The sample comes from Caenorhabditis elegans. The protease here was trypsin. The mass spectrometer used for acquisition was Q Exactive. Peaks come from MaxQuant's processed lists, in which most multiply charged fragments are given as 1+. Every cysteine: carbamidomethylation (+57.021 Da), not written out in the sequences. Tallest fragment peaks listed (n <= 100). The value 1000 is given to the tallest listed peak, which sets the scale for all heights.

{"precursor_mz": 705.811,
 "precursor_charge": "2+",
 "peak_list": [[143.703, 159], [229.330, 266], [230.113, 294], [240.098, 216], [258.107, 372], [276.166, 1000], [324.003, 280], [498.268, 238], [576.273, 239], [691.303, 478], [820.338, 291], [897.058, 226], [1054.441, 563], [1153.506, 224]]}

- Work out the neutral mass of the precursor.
  It is 1409.607 Da, since (m/z − 1.00728) × 2 gives that value.

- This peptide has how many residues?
  It contains 12 residues.

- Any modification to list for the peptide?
  Negative.

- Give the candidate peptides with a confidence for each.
  QEVSFEDGQDTR
Probability: 0.99
Not ruled out: none found

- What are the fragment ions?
    230.113 a2
  240.098 b2-H2O
  258.107 b2
  276.166 y2
  576.273 y5
  691.303 y6
  820.338 y7
  1054.441 y9
  1153.506 y10

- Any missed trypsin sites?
  None.